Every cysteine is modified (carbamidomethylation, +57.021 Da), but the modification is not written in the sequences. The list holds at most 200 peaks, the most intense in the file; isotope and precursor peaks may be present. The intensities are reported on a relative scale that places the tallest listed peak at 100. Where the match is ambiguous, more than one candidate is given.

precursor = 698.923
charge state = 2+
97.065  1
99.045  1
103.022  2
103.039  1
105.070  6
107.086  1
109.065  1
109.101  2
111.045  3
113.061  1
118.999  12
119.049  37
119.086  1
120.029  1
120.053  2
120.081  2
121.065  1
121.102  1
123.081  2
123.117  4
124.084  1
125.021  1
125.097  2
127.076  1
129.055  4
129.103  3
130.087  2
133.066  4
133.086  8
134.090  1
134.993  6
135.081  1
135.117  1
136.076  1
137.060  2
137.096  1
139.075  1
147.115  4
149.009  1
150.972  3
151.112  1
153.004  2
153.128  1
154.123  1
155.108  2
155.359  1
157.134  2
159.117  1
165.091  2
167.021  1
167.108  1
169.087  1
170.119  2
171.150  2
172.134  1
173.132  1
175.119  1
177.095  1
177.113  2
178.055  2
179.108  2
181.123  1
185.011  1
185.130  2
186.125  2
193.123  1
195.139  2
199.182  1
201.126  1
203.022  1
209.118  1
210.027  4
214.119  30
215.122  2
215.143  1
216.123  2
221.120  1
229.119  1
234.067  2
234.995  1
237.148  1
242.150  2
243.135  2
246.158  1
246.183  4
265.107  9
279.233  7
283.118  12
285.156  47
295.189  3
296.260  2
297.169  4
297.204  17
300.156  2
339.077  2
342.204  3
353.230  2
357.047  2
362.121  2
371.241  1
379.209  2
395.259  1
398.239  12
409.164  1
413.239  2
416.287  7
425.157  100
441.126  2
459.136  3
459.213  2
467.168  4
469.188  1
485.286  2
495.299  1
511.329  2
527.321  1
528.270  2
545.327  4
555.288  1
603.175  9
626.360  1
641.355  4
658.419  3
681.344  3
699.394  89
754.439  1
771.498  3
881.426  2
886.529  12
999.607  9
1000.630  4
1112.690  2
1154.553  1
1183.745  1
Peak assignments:
147.115  y1 +K
246.183  y2 +V
416.287  y4 +GI
545.327  y5 +E
658.419  y6 +I
771.498  y7 +L
886.529  y8 +D
999.607  y9 +I
1112.690  y10 +L
1183.745  y11 +A
214.119  b2 +[+43.0058]-GL
285.156  b3 +A
398.239  b4 +L
511.329  b5 +I
626.360  b6 +D
129.103  y1-H2O
130.087  y1-NH3
527.321  y5-H2O
186.125  a2
300.156  internal IEG
342.204  internal LID
413.239  internal ALID
215.122  b2 iso1
Interpretation: [+43.0058]-GLALIDLIEGIVK
Confidence: probable
PTMs: carbamylation on the N-terminus
Monoisotopic mass: 1395.8337 Da
Explained intensity: 25%
Backbone bonds with an ion: 10 of 12
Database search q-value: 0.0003
From protein: Replication factor C subunit 3 (RFC3, P38629)
Organism: Saccharomyces cerevisiae
Order not fixed by the main ion series: G1-L2, G10-I11

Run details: The study's record names Chlamydomonas reinhardtii and Saccharomyces cerevisiae. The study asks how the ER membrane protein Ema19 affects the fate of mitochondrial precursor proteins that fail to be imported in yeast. Yeast grown in full glucose medium, glass-bead lysis, GFP-Trap pull-down, on-bead trypsin digest, C18 stage tips; 30 cm C18 column, 90 min gradient, Q Exactive HF, data-dependent top15 HCD. Experimental condition: material: cell lysate; medium: full medium with 2% glucose; extract: GFP-Trap co-immunoprecipitation, on-bead tryptic digest. The protease used was trypsin. The data come from Q Exactive HF. Multiply charged fragments may be listed at their singly charged m/z, since the data were charge-deconvoluted.